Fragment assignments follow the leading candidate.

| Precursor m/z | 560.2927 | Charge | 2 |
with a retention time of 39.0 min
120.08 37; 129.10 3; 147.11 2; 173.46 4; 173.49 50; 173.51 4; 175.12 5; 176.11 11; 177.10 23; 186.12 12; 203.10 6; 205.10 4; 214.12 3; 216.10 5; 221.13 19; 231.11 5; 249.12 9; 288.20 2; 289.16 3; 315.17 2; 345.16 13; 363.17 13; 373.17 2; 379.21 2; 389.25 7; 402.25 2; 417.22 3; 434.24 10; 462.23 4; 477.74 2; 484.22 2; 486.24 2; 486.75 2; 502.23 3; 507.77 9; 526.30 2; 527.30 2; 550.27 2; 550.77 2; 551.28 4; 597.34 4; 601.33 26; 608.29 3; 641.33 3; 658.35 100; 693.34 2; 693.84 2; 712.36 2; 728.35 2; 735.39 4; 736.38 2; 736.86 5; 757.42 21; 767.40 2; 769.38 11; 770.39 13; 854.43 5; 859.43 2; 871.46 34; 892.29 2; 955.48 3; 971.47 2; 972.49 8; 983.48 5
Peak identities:
175.12 y1 +R
288.20 y2 +I
389.25 y3 +T
601.33 y5 +PD
658.35 y6 +G
757.42 y7 +V
379.21 y7++
871.46 y8 +N
249.12 b2 +FT
363.17 b3 +N
462.23 b4 +V
641.33 y6-NH3
854.43 y8-NH3
955.48 y9-NH3
231.11 b2-H2O
345.16 b3-H2O
502.23 b5-NH3
221.13 a2
434.24 a4
186.12 int NV-CO
214.12 int NV
216.10 int TN
315.17 int TNV
120.08 Imm-F
Suggested sequence: FTNVGPDTIR
Est. probability: 0.99
Chemical formula: C49H78N14O16; Mass error: -1.0 ppm; Cleavages seen: 7 of 9; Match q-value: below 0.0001; Neutral mass: 1118.571 Da; Order taken from the database: F1-T2, P6-D7

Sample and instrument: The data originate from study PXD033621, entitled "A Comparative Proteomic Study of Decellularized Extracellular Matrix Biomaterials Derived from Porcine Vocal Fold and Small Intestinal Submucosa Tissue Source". The origin of the sample is Sus scrofa. The study compares the proteomes of decellularized extracellular matrix (dECM) biomaterials from two porcine tissue sources. Native vocal fold tissue, vocal fold dECM, and a commercial small intestinal submucosa dECM were each analysed in six runs. Conditions of this sample: material: vocal fold; treatment: native (not decellularized). Enzyme: trypsin. Recorded on Orbitrap Fusion.